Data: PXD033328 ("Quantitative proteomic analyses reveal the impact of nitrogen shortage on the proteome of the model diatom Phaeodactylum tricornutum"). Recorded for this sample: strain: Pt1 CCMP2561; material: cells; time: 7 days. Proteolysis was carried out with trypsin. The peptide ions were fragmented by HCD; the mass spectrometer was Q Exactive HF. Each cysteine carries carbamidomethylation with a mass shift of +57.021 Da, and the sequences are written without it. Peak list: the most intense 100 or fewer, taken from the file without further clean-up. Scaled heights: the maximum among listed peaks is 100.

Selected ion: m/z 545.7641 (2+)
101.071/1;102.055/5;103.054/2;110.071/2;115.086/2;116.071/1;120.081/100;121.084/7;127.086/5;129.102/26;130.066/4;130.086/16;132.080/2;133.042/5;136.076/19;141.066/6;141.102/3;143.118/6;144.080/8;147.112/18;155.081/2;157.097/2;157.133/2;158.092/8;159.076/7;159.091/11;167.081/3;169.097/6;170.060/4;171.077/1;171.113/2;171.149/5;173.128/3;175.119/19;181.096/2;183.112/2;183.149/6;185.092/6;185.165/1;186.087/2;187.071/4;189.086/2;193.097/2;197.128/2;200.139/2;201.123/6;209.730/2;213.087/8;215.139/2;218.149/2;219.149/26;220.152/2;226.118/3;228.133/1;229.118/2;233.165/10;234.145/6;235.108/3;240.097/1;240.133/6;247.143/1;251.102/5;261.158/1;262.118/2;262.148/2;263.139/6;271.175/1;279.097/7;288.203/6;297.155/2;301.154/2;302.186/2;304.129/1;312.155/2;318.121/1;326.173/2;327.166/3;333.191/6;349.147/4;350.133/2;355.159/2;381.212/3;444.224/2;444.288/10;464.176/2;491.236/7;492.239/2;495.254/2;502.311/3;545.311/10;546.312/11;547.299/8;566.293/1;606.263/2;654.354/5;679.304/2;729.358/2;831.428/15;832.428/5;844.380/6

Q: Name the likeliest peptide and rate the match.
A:
1. FVDYANFSK | 99%

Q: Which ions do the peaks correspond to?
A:
147.112 → y1 +K
234.145 → y2 +S
381.212 → y3 +F
495.254 → y4 +N
566.293 → y5 +A
729.358 → y6 +Y
844.380 → y7 +D
247.143 → b2 +FV
129.102 → y1-H2O
130.086 → y1-NH3
219.149 → a2
349.147 → int. YAN
350.133 → int. DYA
464.176 → int. DYAN
120.081 → imm F
136.076 → imm Y
121.084 → imm F 13C
220.152 → a2 13C

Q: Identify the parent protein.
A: PPM-type phosphatase domain-containing protein (PTTT1_LOCUS4066, A0A8J9SE63), residues 100 to 108.

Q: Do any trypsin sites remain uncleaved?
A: Zero missed sites.

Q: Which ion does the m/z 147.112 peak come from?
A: At m/z 147.112: y1, corresponding to the last residue (K), charge 1+.